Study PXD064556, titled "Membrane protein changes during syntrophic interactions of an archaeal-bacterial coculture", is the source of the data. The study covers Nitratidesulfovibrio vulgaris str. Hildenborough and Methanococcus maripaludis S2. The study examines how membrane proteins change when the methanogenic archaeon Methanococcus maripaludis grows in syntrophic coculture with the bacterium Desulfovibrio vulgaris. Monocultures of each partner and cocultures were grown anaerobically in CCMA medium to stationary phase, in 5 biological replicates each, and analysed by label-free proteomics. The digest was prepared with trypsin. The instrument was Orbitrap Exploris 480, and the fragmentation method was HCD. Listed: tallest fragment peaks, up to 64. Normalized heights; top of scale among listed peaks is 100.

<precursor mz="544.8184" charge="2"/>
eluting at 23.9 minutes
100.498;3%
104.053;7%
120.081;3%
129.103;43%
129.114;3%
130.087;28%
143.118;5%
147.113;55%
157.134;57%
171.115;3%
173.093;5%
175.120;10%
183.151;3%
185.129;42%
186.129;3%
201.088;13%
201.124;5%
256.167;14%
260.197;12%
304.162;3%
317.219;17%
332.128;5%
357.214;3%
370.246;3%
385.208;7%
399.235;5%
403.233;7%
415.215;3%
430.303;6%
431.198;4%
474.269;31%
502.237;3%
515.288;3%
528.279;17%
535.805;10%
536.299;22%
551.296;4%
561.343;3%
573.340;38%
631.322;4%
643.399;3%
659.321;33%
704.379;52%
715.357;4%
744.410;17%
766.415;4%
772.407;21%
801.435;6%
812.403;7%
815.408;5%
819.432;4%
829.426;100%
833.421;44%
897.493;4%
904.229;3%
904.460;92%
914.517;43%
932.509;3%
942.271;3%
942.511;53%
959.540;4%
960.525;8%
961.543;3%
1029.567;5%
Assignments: y1 +K at 147.113, y2 +L at 260.197, y3 +G at 317.219, y4 +L at 430.303, y5 +M at 561.343, y7 +EE at 819.432, y8 +I at 932.509, b3 +RIE at 399.235, b4 +E at 528.279, b5 +M at 659.321, b6 +L at 772.407, b7 +G at 829.426, b7++ at 415.215, b8 +L at 942.511, y1-H2O at 129.103, y1-NH3 at 130.087, b7-NH3 at 812.403, a1 at 129.114, a5 at 631.322, a6 at 744.410, a7 at 801.435, a8 at 914.517, p-H2O++ at 535.805, p-NH3++ at 536.299, int. LG-CO at 143.118, int. LG at 171.115, int. EMLG at 431.198, immonium M at 104.053
Suggested sequence: RIEEMLGLK
Confidence in the match: probable, 90%
Formula: C47H85N13O14S
Calculated monoisotopic mass: 1087.6060 Da
Error: +14.9 ppm
Share of listed intensity explained: 52%
Backbone bonds with an ion: 8 of 8
From protein: Phenylacetate-coenzyme A ligase (paaK-3, Q727W9)
Order taken from the database: none
Likely also present: ALAEMVAVER, charge 2, m/z 544.79; its peaks: y1 at 175.120, b2 at 185.129, b3 at 256.167, y2 at 304.162, b4 at 385.208, y3 at 403.233, y4 at 474.269, y5 at 573.340, y6 at 704.379, y7 at 833.421, y8 at 904.460